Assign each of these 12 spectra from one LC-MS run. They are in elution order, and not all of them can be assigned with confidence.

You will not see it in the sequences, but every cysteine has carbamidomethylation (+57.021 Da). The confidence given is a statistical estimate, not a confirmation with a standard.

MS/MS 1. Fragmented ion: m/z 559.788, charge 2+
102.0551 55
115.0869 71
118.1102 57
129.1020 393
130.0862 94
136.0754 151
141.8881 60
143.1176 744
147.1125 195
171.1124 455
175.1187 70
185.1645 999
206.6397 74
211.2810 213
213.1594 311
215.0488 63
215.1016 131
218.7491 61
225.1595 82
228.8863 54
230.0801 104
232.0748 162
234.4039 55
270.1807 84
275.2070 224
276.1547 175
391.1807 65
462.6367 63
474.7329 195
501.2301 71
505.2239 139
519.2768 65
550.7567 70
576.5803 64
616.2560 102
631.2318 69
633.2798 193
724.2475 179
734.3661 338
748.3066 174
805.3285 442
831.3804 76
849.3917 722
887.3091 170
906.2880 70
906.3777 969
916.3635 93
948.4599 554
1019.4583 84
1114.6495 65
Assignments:
147.1125,y1
275.2070,y2
519.2768,y4
734.3661,y6
849.3917,y7
948.4599,y8
474.7329,y8^2
171.1124,b2
270.1807,b3
129.1020,y1-18
130.0862,y1-17
831.3804,y7-18
143.1176,a2
501.2301,int. QEDK
102.0551,E immonium
Possible sequences: {"GLVDSQEDKK": "high"}
Mods: none
Calculated mass: 1117.5615 Da
Protein match: protein disulfide-isomerase (LOC116305384, A0A6P8IV09)

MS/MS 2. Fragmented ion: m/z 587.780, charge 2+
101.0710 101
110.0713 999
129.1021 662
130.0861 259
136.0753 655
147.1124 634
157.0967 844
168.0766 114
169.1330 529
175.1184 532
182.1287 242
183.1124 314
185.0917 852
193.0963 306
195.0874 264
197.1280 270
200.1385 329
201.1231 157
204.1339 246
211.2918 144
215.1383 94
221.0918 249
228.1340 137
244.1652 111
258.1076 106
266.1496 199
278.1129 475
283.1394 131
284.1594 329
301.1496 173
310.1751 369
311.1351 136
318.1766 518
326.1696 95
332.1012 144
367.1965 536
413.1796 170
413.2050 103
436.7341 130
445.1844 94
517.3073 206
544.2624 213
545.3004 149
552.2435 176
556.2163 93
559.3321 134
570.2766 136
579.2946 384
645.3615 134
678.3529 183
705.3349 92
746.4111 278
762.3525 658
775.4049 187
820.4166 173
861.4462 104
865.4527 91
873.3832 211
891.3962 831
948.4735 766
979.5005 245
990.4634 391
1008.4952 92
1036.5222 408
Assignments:
147.1124,y1
204.1339,y2
318.1766,y3
545.3004,y5
705.3349,y6
762.3525,y7
891.3962,y8
990.4634,y9
544.2624,y10^2
185.0917,b2
284.1594,b3
413.2050,b4
129.1021,y1-18
130.0861,y1-17
301.1496,y3-17
873.3832,y8-18
266.1496,b3-18
157.0967,a2
326.1696,int. PVE
332.1012,int. GCN
445.1844,int. GCNI
Possible sequences: {"SPVEGCNINGK": "high"}
Mods: only the fixed ones
Calculated mass: 1173.5448 Da

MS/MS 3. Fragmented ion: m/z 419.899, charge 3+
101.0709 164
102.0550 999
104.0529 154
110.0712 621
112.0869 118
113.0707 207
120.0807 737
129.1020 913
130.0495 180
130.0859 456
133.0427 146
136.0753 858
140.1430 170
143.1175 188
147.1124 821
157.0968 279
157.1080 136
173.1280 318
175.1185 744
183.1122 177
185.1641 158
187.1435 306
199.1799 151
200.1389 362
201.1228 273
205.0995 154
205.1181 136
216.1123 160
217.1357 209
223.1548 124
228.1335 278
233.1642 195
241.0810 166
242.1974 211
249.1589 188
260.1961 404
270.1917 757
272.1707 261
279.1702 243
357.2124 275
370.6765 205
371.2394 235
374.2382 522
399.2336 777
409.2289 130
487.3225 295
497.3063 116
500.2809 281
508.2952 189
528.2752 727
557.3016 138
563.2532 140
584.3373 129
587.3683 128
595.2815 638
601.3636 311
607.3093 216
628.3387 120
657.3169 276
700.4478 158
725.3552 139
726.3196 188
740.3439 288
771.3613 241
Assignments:
147.1124,y1
260.1961,y2
374.2382,y3
487.3225,y4
601.3636,y5
270.1917,b2
399.2336,b3
528.2752,b4
657.3169,b5
771.3613,b6
129.1020,y1-18
130.0859,y1-17
357.2124,y3-17
584.3373,y5-17
242.1974,a2
371.2394,a3
500.2809,a4
102.0550,E immonium
112.0869,R-17 immonium
Possible sequences: {"RLEEENINLK": "high"}
Mods: none
Calculated mass: 1256.6725 Da
Protein match: Major antigen-like (LOC116302485, A0A6P8ILG1)

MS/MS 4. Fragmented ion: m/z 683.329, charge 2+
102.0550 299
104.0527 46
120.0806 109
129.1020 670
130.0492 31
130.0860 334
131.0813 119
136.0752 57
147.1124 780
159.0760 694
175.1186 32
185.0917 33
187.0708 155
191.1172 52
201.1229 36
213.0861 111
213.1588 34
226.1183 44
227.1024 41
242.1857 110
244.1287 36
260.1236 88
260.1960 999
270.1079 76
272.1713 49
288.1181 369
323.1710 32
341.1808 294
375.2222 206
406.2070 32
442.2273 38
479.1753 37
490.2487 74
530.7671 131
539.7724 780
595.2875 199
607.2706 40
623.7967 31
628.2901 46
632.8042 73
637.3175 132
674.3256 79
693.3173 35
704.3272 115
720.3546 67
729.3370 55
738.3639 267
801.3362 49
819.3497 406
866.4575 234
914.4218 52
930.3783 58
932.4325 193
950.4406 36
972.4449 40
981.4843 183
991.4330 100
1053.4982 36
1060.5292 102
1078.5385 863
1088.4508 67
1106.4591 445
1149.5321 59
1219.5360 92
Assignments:
147.1124,y1
260.1960,y2
375.2222,y3
490.2487,y4
637.3175,y5
738.3639,y6
866.4575,y7
981.4843,y8
1078.5385,y9
539.7724,y9^2
632.8042,y11^2
159.0760,b2
288.1181,b3
628.2901,b6
729.3370,b7
991.4330,b9
1106.4591,b10
1219.5360,b11
129.1020,y1-18
130.0860,y1-17
242.1857,y2-18
720.3546,y6-18
1060.5292,y9-18
530.7671,y9-18^2
595.2875,y10-18^2
623.7967,y11-18^2
270.1079,b3-18
1088.4508,b10-18
131.0813,a2
260.1236,a3
674.3256,parent-18^2
185.0917,int. PD-28
187.0708,int. GE
213.0861,int. PD
227.1024,int. EP
244.1287,int. DK
341.1808,int. PDK
442.2273,int. PDKT
479.1753,int. TFDD
704.3272,int. PDKTFD
102.0550,E immonium
120.0806,F immonium
Possible sequences: {"TGEPDKTFDDLK": "high"}
Mods: none
Calculated mass: 1364.6460 Da
Protein match: Actin-depolymerizing factor 3-like (LOC116290673, A0A6P8HLX2)

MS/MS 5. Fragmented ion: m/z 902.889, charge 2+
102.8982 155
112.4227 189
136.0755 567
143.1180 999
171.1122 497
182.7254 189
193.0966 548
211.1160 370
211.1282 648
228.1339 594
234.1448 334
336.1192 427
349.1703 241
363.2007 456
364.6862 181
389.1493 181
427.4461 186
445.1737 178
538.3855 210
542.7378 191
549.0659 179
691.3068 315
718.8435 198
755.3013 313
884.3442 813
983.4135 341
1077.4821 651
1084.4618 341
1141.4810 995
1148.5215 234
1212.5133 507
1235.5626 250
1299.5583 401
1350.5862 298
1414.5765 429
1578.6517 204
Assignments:
234.1448,y2
349.1703,y3
755.3013,y6
884.3442,y7
983.4135,y8
1084.4618,y9
542.7378,y9^2
1141.4810,y10
1212.5133,y11
1299.5583,y12
1414.5765,y13
171.1122,b2
228.1339,b3
691.3068,y6-64
1077.4821,y10-64
1148.5215,y11-64
1350.5862,y13-64
143.1180,a2
336.1192,int. GYD
389.1493,int. VEC
136.0755,Y immonium
Possible sequences: {"AVGYDSAGTVECM(+15.99)VDSK": "high"}
Mods: oxidation on M13
Calculated mass: 1803.7655 Da
Protein match: Propionyl-CoA carboxylase alpha chain, mitochondrial (LOC116286391, A0A6P8GWY6)

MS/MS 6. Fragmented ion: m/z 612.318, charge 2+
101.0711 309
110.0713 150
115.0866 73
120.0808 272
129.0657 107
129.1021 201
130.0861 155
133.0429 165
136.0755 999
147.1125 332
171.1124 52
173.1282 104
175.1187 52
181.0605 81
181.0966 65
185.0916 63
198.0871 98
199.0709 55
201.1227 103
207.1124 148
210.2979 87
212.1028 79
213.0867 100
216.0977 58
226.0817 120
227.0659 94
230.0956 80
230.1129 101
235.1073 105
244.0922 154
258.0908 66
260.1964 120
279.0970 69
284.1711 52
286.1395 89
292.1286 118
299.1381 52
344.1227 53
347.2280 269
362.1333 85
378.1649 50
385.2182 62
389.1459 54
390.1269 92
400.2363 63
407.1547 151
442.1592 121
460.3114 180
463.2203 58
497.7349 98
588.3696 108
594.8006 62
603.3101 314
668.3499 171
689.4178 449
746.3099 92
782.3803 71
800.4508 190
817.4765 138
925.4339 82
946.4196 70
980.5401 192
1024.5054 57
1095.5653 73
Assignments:
147.1125,y1
260.1964,y2
347.2280,y3
460.3114,y4
588.3696,y5
689.4178,y6
817.4765,y7
980.5401,y8
1095.5653,y9
244.0922,b2
407.1547,b3
129.1021,y1-18
130.0861,y1-17
800.4508,y7-17
400.2363,y7-18^2
226.0817,b2-18
227.0659,b2-17
389.1459,b3-18
390.1269,b3-17
746.3099,b6-18
946.4196,b8-18
101.0711,a1
216.0977,a2
603.3101,parent-18^2
173.1282,int. LS-28
201.1227,int. LS
212.1028,int. QT-18
230.1129,int. QT
279.0970,int. DY
292.1286,int. YQ
136.0755,Y immonium
Possible sequences: {"QDYQTQLSLK": "high"}
Mods: none
Calculated mass: 1222.6194 Da
Protein match: Anoctamin (LOC116295775, A0A6P8I3S9)

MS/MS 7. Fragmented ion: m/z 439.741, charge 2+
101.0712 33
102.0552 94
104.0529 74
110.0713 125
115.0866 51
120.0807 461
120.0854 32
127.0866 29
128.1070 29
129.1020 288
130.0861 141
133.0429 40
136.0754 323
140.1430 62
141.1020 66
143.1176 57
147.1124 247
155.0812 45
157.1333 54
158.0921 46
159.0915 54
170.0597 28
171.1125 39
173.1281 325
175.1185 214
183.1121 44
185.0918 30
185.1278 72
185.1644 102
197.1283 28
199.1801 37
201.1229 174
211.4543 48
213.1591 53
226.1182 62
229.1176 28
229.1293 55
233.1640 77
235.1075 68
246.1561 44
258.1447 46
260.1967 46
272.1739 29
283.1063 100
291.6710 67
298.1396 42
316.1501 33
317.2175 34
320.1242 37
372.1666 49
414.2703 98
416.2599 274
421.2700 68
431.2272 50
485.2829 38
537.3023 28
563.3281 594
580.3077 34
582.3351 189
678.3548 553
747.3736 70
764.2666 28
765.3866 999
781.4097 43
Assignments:
175.1185,y1
246.1561,y2
416.2599,y4
563.3281,y5
678.3548,y6
765.3866,y7
201.1229,b2
316.1501,b3
158.0921,y1-17
229.1293,y2-17
747.3736,y7-18
183.1121,b2-18
298.1396,b3-18
173.1281,a2
431.2272,parent-17^2
143.1176,int. GL-28
157.1333,int. LA-28
171.1125,int. GL
185.1278,int. LA
320.1242,int. DFG
120.0807,F immonium
Possible sequences: {"LSDFGLAR": "medium", "ISDFGLAR": "very low"}

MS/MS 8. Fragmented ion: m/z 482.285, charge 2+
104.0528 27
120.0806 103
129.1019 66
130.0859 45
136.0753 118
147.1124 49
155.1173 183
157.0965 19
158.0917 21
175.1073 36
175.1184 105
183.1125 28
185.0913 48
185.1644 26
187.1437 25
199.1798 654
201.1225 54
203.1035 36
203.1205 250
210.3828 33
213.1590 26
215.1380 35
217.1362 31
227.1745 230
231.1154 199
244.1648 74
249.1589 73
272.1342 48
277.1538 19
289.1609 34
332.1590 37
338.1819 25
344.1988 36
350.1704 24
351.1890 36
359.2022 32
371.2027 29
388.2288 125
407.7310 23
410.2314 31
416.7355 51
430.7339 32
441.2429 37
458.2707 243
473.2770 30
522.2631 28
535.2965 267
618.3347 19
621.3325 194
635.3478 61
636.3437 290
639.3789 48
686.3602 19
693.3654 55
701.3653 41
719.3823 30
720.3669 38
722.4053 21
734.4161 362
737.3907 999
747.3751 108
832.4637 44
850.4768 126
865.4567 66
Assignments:
175.1184,y1
289.1609,y2
388.2288,y3
535.2965,y4
636.3437,y5
737.3907,y6
850.4768,y7
227.1745,b2
158.0917,y1-17
272.1342,y2-17
371.2027,y3-17
618.3347,y5-18
719.3823,y6-18
720.3669,y6-17
832.4637,y7-18
416.7355,y7-18^2
199.1798,a2
473.2770,parent-18^2
175.1073,int. TT-28
185.0913,int. TT-18
187.1437,int. LT-28
203.1035,int. TT
215.1380,int. LT
332.1590,int. TTF-18
350.1704,int. TTF
120.0806,F immonium
Possible sequences: {"LLTTFVNR": "high"}
Mods: none
Calculated mass: 962.5549 Da
Protein match: Dynein heavy chain, cytoplasmic (LOC116299720, A0A6P8I8B9)

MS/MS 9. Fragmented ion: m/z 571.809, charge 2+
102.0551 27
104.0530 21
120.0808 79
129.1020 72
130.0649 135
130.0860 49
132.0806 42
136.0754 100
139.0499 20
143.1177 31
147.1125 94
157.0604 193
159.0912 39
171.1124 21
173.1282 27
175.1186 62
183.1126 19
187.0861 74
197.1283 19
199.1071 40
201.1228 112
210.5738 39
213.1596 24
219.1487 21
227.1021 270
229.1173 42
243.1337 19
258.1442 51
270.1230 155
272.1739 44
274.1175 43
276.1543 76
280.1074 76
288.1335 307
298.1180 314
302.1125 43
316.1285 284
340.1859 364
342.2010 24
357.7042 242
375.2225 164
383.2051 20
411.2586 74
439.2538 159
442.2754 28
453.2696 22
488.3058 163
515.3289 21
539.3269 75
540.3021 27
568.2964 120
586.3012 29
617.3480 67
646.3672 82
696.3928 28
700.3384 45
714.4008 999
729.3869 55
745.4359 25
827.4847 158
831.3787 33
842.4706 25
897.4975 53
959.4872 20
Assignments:
147.1125,y1
276.1543,y2
375.2225,y3
488.3058,y4
617.3480,y5
714.4008,y6
357.7042,y6^2
827.4847,y7
316.1285,b2
129.1020,y1-18
130.0860,y1-17
258.1442,y2-18
696.3928,y6-18
298.1180,b2-18
102.0551,a1
288.1335,a2
199.1071,int. PE-28
201.1228,int. VE-28
213.1596,int. IV
227.1021,int. PE
229.1173,int. VE
243.1337,int. EI
340.1859,int. IPE
342.2010,int. EIV
439.2538,int. PEIV
453.2696,int. IPEI
568.2964,int. PEIVE
159.0912,W immonium
Possible sequences: {"EWIPEIVEK": "high"}
Mods: none
Calculated mass: 1141.6019 Da
Protein match: methylmalonate-semialdehyde dehydrogenase (CoA acylating) (LOC116297478, A0A6P8IA40)

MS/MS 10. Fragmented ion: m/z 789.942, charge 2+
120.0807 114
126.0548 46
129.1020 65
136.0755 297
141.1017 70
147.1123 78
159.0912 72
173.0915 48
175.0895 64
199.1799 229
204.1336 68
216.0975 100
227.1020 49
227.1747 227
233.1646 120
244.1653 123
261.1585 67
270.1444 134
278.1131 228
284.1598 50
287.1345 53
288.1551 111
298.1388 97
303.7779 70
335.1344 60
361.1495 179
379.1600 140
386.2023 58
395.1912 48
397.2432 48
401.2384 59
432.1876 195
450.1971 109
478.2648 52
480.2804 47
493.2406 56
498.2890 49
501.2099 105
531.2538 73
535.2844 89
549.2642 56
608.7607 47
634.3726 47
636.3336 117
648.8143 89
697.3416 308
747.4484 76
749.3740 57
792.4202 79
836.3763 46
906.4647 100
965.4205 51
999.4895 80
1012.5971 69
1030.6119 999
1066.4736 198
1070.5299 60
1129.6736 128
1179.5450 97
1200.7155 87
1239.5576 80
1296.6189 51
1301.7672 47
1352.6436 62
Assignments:
147.1123,y1
634.3726,y6
1030.6119,y10
1129.6736,y11
1200.7155,y12
1301.7672,y13
278.1131,b2
379.1600,b3
450.1971,b4
549.2642,b5
129.1020,y1-18
1012.5971,y10-18
361.1495,b3-18
432.1876,b4-18
531.2538,b5-18
173.0915,int. TA
216.0975,int. NT
284.1598,int. VPS
287.1345,int. NTA
386.2023,int. NTAV
397.2432,int. PSVL
498.2890,int. PSVLT
136.0755,Y immonium
Possible sequences: {"YNTAVPSVLTLTATK": "high"}
Mods: none
Calculated mass: 1577.8665 Da
Protein match: Nodal modulator 3-like (LOC116303117, A0A6P8INP4)
Further peaks fit a co-eluting peptide: SSLLITEEDVTNMK/2 at m/z 790.40, with b3 288.1551, b4 401.2384, y4 493.2406, y7 836.3763, y8 965.4205, y9 1066.4736, y10 1179.5450

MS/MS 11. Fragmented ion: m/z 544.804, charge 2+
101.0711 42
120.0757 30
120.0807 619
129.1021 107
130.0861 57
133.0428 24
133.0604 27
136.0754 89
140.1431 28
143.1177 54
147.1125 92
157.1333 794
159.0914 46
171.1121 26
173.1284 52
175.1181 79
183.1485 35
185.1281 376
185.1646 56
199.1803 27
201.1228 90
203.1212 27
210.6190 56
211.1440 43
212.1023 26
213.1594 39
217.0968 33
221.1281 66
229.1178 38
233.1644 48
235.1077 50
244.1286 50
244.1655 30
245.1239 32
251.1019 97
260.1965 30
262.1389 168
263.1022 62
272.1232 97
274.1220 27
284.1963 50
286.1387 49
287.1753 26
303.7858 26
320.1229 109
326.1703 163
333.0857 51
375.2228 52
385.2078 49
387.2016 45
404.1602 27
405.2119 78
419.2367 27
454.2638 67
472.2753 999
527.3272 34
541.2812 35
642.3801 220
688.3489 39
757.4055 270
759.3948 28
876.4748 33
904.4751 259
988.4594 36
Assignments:
147.1125,y1
262.1389,y2
375.2228,y3
472.2753,y4
642.3801,y6
757.4055,y7
904.4751,y8
185.1281,b2
129.1021,y1-18
130.0861,y1-17
244.1286,y2-18
454.2638,y4-18
157.1333,a2
143.1177,int. GI-28
171.1121,int. GI
183.1485,int. IP-28
201.1228,int. LD-28
211.1440,int. IP
229.1178,int. LD
235.1077,int. FD-28
263.1022,int. FD
286.1387,int. DGI
320.1229,int. FDG
326.1703,int. PLD
120.0807,F immonium
Possible sequences: {"ALFDGIPLDK": "high"}
Mods: none
Calculated mass: 1087.5914 Da
Protein match: methylmalonyl-CoA mutase (LOC116299207, A0A6P8I564)

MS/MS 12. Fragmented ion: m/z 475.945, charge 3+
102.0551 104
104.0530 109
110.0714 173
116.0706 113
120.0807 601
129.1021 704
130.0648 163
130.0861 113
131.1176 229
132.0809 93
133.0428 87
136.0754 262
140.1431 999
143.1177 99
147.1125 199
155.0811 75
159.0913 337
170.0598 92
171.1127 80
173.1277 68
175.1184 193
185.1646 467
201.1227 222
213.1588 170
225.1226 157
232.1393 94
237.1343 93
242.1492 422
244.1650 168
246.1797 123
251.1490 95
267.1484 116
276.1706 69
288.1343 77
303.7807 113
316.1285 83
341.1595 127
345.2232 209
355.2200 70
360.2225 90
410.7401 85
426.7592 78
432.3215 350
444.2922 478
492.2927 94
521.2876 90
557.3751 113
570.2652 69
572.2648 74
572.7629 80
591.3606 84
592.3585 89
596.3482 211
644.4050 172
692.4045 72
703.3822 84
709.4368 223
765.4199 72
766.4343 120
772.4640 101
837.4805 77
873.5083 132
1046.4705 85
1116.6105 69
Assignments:
175.1184,y1
232.1393,y2
345.2232,y3
444.2922,y4
557.3751,y5
644.4050,y6
772.4640,y7
873.5083,y8
1116.6105,y10
213.1588,b2
521.2876,y9-18^2
185.1646,a2
341.1595,int. PGW
570.2652,int. PGWTQ
159.0913,W immonium
Possible sequences: {"IVPGWTQSIVIGR": "high"}
Mods: none
Calculated mass: 1424.8140 Da
Protein match: Isocitrate dehydrogenase [NADP] (LOC116303639, A0A6P8IQ88)

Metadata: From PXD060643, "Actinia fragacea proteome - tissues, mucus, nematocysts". The material is from Actinia fragacea. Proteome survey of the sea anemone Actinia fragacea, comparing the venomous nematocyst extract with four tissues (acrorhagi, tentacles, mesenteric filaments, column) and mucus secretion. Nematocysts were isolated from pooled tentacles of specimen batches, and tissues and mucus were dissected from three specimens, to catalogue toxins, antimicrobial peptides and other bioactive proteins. Sample conditions: material: nematocysts; extract: SDT buffer protein extract, trypsin digest. Protein cleavage by trypsin. Mass spectrometer used: Q Exactive HF.